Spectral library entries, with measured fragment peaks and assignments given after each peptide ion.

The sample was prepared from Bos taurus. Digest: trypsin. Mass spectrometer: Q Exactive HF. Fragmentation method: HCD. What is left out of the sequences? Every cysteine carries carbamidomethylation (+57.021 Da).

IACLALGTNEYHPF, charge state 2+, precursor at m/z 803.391
110.072 0.482 immonium H
120.081 0.389 immonium F
129.100 0.286
133.042 0.241 immonium C(cam)
136.074 0.198 immonium Y
147.112 0.150
157.132 0.155 a2
159.076 0.124
159.091 0.130
169.133 0.132
175.119 0.566
183.148 0.130
185.128 0.291 b2
187.071 0.135
199.107 0.240
201.124 0.173
217.135 0.250
227.103 0.179
227.502 0.264
245.129 0.128 y2-H2O
246.128 0.343
254.149 0.288
263.139 0.243 y2
272.173 0.288
274.121 0.136
345.159 1.000 b3
382.184 0.126 y3-H2O
400.192 0.197 y3
416.191 0.239 int. ACLA
458.239 0.182 b4
529.270 0.190 b5
554.253 0.121
560.317 0.149
620.299 0.133
674.287 0.212 y5-H2O
702.273 0.338
703.293 0.132
774.405 0.225
775.360 0.263
778.366 0.474
785.375 0.175
794.370 0.230 precursor-H2O++
815.361 0.256
858.401 0.121
886.399 0.274
921.479 0.465
922.470 0.192
936.408 0.125
964.412 0.382 y8
1007.479 0.167
1034.553 0.518
1035.543 0.213
1077.494 0.283 y9
1094.517 0.215
1127.495 0.120
1133.606 0.196
1145.512 0.172
1148.540 0.299 y10
1209.538 0.225
1261.613 0.166 y11
1280.587 0.266
1291.689 0.210
1384.606 0.149
1409.611 0.211
Probability correct: 99%

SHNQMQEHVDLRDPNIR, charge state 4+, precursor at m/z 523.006
110.072 0.535 immonium H
120.081 0.184
129.102 0.271
136.076 0.248
143.117 0.093
147.113 0.234
166.061 0.123
175.119 0.672 y1
187.144 0.148
191.118 0.148
197.104 0.152 a2
200.104 0.095
208.073 0.133
215.139 0.141
225.098 0.584 b2
234.144 0.151
242.152 0.097
243.110 0.114
246.127 0.578
260.197 0.230
263.141 0.113
274.123 0.353
283.145 0.110
301.058 0.099
365.221 0.152
385.215 0.118
387.204 0.118
400.232 0.249
401.229 0.188
442.259 1.000 y7++
467.202 0.108 b4
487.261 0.118
499.299 0.651 y4
501.247 0.100 y16++++
501.499 0.132 y16++++ M+1
505.247 0.117
513.786 0.188
514.271 0.122
514.761 0.308
549.308 0.137 y9++
560.270 0.148
570.339 0.110
571.341 0.135
578.623 0.105
588.305 0.220
617.838 0.200 y10++
632.335 0.257
659.345 0.644
682.358 0.146 y11++
733.359 0.232
745.422 0.177
746.395 0.259
772.433 0.558
811.904 0.154 y13++
812.396 0.132
825.334 0.130
831.415 0.098
832.419 0.278
848.441 0.112
859.471 0.104
861.415 0.139
915.529 0.335
933.477 0.123
1052.493 0.091
Probability correct: 99%